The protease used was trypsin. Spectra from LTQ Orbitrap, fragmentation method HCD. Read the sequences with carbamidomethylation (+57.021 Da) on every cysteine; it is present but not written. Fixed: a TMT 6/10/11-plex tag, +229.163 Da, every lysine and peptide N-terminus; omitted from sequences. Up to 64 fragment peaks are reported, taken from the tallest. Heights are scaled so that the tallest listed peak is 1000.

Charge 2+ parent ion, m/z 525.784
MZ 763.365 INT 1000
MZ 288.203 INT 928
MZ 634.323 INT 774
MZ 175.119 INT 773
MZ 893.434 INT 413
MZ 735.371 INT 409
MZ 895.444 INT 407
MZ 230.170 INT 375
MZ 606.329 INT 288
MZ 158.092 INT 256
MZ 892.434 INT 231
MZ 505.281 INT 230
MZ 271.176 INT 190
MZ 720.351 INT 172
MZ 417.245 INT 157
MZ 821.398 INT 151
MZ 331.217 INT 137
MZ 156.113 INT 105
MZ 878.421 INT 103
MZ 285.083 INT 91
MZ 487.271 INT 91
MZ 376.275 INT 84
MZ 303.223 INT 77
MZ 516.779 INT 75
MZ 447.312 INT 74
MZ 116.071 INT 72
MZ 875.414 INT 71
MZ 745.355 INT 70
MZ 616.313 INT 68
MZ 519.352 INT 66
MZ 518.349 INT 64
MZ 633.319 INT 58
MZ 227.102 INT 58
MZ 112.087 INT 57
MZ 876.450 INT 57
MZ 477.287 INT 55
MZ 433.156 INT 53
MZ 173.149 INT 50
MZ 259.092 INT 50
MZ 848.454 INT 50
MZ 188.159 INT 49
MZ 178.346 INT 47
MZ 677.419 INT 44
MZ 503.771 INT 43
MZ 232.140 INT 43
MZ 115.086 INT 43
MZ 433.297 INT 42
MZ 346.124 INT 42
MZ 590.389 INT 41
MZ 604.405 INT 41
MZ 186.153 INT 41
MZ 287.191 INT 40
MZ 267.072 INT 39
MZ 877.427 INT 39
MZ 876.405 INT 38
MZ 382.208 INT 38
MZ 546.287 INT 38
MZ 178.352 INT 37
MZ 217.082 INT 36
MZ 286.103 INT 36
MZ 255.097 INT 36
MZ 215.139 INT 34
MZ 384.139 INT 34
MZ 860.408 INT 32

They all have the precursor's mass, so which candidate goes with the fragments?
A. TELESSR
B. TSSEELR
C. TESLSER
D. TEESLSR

B (TSSEELR).

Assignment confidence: almost certain
What each peak is: b5 = 763.365 | y2 = 288.203 | b4 = 634.323 | y1 = 175.119 | a5 = 735.371 | cleaved tag = 230.170 | a4 = 606.329 | y1-NH3 = 158.092 | b3 = 505.281 | y2-NH3 = 271.176 | y6 = 720.351 | y3 = 417.245 | b1 = 331.217 | b3-H2O = 487.271 | a1 = 303.223 | p-H2O++ = 516.779 | b5-H2O = 745.355 | b4-H2O = 616.313 | y5 = 633.319 | Imm-R-NH3 = 112.087 | b6 = 876.450 | a3 = 477.287 | internal SSEE = 433.156 | internal EE = 259.092 | a6 = 848.454 | internal SEE = 346.124 | y4 = 546.287 | internal SE = 217.082